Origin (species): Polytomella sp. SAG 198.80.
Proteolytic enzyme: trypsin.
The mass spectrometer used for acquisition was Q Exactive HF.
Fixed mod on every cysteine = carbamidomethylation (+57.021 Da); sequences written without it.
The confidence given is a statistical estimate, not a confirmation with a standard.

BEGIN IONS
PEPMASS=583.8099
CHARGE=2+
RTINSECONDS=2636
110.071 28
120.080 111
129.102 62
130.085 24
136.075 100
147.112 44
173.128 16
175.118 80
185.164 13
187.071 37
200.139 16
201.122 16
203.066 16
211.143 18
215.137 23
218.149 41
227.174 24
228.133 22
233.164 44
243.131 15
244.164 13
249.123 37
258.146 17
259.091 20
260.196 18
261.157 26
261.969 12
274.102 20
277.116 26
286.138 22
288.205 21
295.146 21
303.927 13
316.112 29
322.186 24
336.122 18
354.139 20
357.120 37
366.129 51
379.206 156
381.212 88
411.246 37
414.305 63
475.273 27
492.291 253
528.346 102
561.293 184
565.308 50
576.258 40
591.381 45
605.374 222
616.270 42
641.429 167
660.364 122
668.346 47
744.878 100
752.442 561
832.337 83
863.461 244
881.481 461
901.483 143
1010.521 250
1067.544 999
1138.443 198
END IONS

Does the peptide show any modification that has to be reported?
None to report.

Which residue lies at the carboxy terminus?
That is arginine (R).

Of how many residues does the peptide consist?
10 residues.

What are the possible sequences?
VGEEFLIGFR (99%)

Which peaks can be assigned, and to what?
[(120.080, "immonium F"), (129.102, "a2"), (175.118, "y1"), (187.071, "internal-GE"), (227.174, "internal-LI"), (233.164, "internal-FL-CO"), (249.123, "internal-EF-CO"), (258.146, "a3"), (259.091, "internal-EE"), (261.157, "internal-FL"), (277.116, "internal-EF"), (286.138, "b3"), (316.112, "internal-GEE"), (322.186, "y2"), (379.206, "y3"), (492.291, "y4"), (605.374, "y5"), (752.442, "y6"), (881.481, "y7"), (1010.521, "y8"), (1067.544, "y9")]